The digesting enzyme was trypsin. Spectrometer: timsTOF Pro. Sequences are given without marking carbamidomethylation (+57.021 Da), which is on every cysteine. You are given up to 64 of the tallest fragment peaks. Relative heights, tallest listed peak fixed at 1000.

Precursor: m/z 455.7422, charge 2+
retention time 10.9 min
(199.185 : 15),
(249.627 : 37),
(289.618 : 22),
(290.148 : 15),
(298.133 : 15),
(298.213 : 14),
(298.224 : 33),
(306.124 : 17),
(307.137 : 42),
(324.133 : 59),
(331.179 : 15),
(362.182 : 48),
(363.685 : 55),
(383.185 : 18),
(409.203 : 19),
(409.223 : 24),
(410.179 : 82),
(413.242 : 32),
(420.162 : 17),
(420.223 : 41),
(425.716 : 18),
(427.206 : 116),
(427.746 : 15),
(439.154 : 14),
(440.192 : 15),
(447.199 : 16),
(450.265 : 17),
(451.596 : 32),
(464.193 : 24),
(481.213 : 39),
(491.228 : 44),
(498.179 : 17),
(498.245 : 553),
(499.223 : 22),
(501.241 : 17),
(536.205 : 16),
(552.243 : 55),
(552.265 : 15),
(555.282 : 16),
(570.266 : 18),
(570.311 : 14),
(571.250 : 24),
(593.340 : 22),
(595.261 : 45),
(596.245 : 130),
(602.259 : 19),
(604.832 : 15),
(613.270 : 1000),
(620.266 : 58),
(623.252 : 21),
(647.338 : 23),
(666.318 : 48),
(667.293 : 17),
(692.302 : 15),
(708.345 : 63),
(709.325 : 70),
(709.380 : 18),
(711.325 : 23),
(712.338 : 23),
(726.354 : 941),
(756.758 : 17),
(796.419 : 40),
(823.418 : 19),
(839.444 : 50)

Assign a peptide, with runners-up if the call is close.
1. ALIDAHDR 99%

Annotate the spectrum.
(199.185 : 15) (?),
(249.627 : 37) (y4++),
(289.618 : 22) (?),
(290.148 : 15) (y2),
(298.133 : 15) (y5-H2O++),
(298.213 : 14) (b3),
(298.224 : 33) (?),
(306.124 : 17) (?),
(307.137 : 42) (y5++),
(324.133 : 59) (internal DAH),
(331.179 : 15) (?),
(362.182 : 48) (?),
(363.685 : 55) (y6++),
(383.185 : 18) (?),
(409.203 : 19) (?),
(409.223 : 24) (?),
(410.179 : 82) (y3-NH3),
(413.242 : 32) (b4),
(420.162 : 17) (?),
(420.223 : 41) (y7++),
(425.716 : 18) (?),
(427.206 : 116) (y3),
(427.746 : 15) (?),
(439.154 : 14) (?),
(440.192 : 15) (?),
(447.199 : 16) (?),
(450.265 : 17) (?),
(451.596 : 32) (?),
(464.193 : 24) (?),
(481.213 : 39) (y4-NH3),
(491.228 : 44) (?),
(498.179 : 17) (?),
(498.245 : 553) (y4),
(499.223 : 22) (?),
(501.241 : 17) (?),
(536.205 : 16) (?),
(552.243 : 55) (?),
(552.265 : 15) (?),
(555.282 : 16) (?),
(570.266 : 18) (?),
(570.311 : 14) (?),
(571.250 : 24) (?),
(593.340 : 22) (?),
(595.261 : 45) (y5-H2O),
(596.245 : 130) (y5-NH3),
(602.259 : 19) (?),
(604.832 : 15) (?),
(613.270 : 1000) (y5),
(620.266 : 58) (?),
(623.252 : 21) (?),
(647.338 : 23) (?),
(666.318 : 48) (?),
(667.293 : 17) (?),
(692.302 : 15) (?),
(708.345 : 63) (y6-H2O),
(709.325 : 70) (y6-NH3),
(709.380 : 18) (?),
(711.325 : 23) (?),
(712.338 : 23) (?),
(726.354 : 941) (y6),
(756.758 : 17) (?),
(796.419 : 40) (?),
(823.418 : 19) (?),
(839.444 : 50) (y7)

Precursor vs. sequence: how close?
The theoretical value, m/z 455.7407, yields a relative error of +3.3 ppm.

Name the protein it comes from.
Spectrin alpha chain (EDS130_LOCUS7387, A0A813WB21, Adineta ricciae), residues 1985 to 1992 (not unique: other genes encoding it, 8).

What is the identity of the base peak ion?
The peak at m/z 613.270 is assigned to y5, which represents the last 5 residues (DAHDR), charge 1+.

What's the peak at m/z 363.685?
m/z: 363.685 | Ion: y6++ | Description: the last 6 residues (IDAHDR), charge 2+